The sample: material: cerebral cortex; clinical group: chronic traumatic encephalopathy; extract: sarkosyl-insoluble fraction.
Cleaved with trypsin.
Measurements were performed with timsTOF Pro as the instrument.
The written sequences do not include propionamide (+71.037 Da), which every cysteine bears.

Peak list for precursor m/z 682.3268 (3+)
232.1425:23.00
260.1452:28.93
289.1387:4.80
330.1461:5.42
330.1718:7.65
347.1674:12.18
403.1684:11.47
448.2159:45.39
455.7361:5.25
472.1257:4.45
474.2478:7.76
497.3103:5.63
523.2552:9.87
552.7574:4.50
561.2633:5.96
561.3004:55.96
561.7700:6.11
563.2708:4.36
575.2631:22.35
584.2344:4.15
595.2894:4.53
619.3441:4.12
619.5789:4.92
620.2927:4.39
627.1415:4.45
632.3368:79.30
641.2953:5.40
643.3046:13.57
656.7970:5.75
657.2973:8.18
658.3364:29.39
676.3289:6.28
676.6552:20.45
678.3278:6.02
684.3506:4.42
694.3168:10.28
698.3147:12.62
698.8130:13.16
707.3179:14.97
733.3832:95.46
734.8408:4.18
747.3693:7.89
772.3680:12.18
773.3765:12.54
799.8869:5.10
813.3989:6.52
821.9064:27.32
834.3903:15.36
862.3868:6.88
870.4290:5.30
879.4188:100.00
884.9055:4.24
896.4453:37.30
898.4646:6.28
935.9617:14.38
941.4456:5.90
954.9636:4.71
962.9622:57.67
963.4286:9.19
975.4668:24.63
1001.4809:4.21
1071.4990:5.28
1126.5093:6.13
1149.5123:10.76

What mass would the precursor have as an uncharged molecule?
Using (m/z − 1.00728) × 3, the mass is 2043.959 Da.

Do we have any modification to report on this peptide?
Yes. Modification entry: deamidation on N15.

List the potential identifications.
CIDVRPGYCYTALTN(deam)GR (almost certain)

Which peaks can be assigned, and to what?
232.1425 is y2, 347.1674 is y3, 448.2159 is y4, 561.3004 is y5, 632.3368 is y6, 733.3832 is y7, 896.4453 is y8, 694.3168 is y12^2+, 772.3680 is y13^2+, 821.9064 is y14^2+, 879.4188 is y15^2+, 935.9617 is y16^2+, 403.1684 is b3, 658.3364 is b5, 975.4668 is b8, 1149.5123 is b9, 575.2631 is b9^2+, 656.7970 is b10^2+, 707.3179 is b11^2+, 330.1461 is y3-NH3, 813.3989 is y14-NH3^2+, 698.3147 is b11-H2O^2+, 698.8130 is b11-NH3^2+, 260.1452 is a2, 676.3289 is parent-H2O^3+, 676.6552 is parent-NH3^3+, 474.2478 is internal RPGY, 657.2973 is b10^2+ M+1